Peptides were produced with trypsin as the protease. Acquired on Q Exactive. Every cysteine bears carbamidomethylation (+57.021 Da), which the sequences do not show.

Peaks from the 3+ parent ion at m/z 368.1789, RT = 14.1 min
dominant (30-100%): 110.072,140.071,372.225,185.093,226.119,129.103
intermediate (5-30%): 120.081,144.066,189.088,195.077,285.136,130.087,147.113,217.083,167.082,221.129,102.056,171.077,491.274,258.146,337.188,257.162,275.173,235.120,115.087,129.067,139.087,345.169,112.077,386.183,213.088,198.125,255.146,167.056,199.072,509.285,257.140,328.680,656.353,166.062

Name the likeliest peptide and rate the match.
ETDTFHPQK - almost certain, 99%

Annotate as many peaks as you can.
  147.11 y1
  275.17 y2
  372.23 y3
  509.29 y4
  255.15 y4++
  656.35 y5
  328.68 y5++
  129.10 y1-H2O
  130.09 y1-NH3
  257.16 y2-H2O
  258.15 y2-NH3
  491.27 y4-H2O
  213.09 b2-H2O
  102.06 a1
  386.18 int(TFH)
  110.07 H immonium
  120.08 F immonium

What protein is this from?
Nidogen-1 (NID1, F6XH19), residues 1202 to 1210.

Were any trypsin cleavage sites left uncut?
There are none.

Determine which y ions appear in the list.
y1, y2, y3, y4 and y5.

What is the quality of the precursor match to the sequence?
m/z calculated: 368.1770. Resulting error: +5.2 ppm.